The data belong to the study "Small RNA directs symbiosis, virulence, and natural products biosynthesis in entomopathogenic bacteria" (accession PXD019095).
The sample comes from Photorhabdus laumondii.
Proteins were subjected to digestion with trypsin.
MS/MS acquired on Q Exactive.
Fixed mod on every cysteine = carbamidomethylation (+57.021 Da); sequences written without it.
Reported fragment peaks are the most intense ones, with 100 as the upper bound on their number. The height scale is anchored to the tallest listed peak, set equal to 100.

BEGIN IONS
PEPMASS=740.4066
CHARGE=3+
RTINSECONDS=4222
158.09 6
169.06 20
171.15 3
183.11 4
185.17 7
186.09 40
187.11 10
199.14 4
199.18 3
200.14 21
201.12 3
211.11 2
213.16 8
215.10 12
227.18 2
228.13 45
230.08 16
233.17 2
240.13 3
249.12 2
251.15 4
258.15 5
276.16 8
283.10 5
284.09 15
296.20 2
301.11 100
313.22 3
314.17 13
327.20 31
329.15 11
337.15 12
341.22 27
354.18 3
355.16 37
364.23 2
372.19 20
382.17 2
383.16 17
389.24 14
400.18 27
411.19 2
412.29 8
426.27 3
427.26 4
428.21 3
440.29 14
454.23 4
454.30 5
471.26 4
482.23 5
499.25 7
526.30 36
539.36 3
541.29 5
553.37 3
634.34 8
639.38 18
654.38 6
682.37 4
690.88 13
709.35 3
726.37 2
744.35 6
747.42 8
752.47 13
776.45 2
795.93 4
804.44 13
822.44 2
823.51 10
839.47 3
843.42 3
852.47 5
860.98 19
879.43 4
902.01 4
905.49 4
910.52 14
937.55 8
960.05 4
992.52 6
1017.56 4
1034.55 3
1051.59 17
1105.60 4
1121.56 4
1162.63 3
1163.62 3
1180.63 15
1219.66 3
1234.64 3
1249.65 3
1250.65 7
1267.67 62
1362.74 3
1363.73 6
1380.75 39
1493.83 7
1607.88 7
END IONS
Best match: ANDVVLNILSENNALLHLEK
Match confidence: very high
Modified residues: none
Calculated monoisotopic mass: 2218.1957 Da
Mass error: +1.0 ppm
Explained intensity: 86%
Bonds covered: 17 of 19
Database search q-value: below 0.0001
Order not fixed by the main ion series: A1-N2, E19-K20
Peak annotations: 158.09 -> a2; 169.06 -> b2-NH3; 171.15 -> int VV-CO; 183.11 -> int LS-H2O; 185.17 -> int VL-CO; 186.09 -> b2; 187.11 -> int DV-CO; 199.14 -> int VV; 199.18 -> int IL-CO; 200.14 -> int LN-CO; 201.12 -> int LS; 213.16 -> int VL; 215.10 -> int DV; 227.18 -> int IL; 228.13 -> int LN; 230.08 -> int ND; 251.15 -> int LH; 258.15 -> y2-H2O; 276.16 -> y2; 283.10 -> b3-H2O; 284.09 -> b3-NH3; 301.11 -> b3; 314.17 -> int DVV; 327.20 -> int VLN; 329.15 -> int NDV; 341.22 -> int LNI; 364.23 -> int LLH; 372.19 -> a4; 382.17 -> b4-H2O; 383.16 -> b4-NH3; 389.24 -> y3; 400.18 -> b4; 426.27 -> int VVLN; 427.26 -> int DVVL; 440.29 -> int VLNI; 454.30 -> int LNIL; 471.26 -> a5; 482.23 -> b5-NH3; 499.25 -> b5; 526.30 -> y4; 634.34 -> y11(2+); 639.38 -> y5; 682.37 -> y12-NH3(2+); 690.88 -> y12(2+); 709.35 -> b7-NH3; 726.37 -> b7; 747.42 -> y13(2+); 752.47 -> y6; 795.93 -> y14-NH3(2+); 804.44 -> y14(2+); 823.51 -> y7; 852.47 -> y15-NH3(2+); 860.98 -> y15(2+); 902.01 -> y16-NH3(2+); 910.52 -> y16(2+); 937.55 -> y8; 960.05 -> y17(2+); 1017.56 -> y18(2+); 1051.59 -> y9; 1162.63 -> y10-H2O; 1163.62 -> y10-NH3; 1180.63 -> y10; 1249.65 -> y11-H2O; 1250.65 -> y11-NH3; 1267.67 -> y11; 1362.74 -> y12-H2O; 1363.73 -> y12-NH3; 1380.75 -> y12; 1493.83 -> y13; 1607.88 -> y14